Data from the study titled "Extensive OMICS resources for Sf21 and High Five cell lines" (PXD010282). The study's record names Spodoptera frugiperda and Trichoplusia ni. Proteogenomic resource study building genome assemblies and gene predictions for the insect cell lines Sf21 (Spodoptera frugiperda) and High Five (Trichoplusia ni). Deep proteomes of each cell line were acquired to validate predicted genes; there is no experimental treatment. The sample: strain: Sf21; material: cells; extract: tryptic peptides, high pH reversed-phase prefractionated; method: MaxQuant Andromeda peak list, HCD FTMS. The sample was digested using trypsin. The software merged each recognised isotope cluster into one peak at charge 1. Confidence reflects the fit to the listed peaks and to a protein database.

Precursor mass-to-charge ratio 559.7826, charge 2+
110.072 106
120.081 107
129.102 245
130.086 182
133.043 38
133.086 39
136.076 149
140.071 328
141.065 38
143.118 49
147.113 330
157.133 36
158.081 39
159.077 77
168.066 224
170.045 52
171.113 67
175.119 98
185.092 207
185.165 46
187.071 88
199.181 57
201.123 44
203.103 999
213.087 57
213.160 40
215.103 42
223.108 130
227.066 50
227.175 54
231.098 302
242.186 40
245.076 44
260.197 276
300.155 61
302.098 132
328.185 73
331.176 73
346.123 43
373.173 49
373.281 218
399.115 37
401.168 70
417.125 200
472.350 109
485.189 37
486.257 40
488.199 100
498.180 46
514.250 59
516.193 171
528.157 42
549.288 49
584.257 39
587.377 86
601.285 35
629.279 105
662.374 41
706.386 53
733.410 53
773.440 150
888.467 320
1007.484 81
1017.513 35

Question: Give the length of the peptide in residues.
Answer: Its length is 10 residues.

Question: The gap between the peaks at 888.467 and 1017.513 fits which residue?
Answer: Here the gap is 129.046, a match for glutamate (E) with its residue mass of 129.043.

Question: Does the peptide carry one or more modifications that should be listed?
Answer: Nope.

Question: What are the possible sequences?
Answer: TEDGEDVLLK
Match confidence: 99%
Lower-ranked matches: -

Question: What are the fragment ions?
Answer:
129.102,y1-H2O
130.086,y1-NH3
147.113,y1
159.077,int. GE-CO
185.165,int. VL-CO
187.071,int. GE
199.181,int. LL-CO
203.103,a2
213.087,b2-H2O
213.160,int. VL
215.103,int. DV
227.066,int. ED-H2O
227.175,int. LL
231.098,b2
242.186,y2-H2O
245.076,int. ED
260.197,y2
302.098,int. EDG
328.185,int. DVL
346.123,b3
373.281,y3
401.168,int. GEDV
417.125,int. DGED
472.350,y4
587.377,y5
773.440,y7
888.467,y8
1017.513,y9

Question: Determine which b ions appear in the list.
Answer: b2 and b3.

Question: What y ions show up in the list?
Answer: y1, y2, y3, y4, y5, y7, y8 and y9.

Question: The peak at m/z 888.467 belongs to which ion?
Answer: m/z 888.467 is due to y8, that is, the last 8 residues (DGEDVLLK), charge 1+.

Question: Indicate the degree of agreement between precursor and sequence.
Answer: The theoretical value, m/z 559.7824, yields a relative error of +0.3 ppm.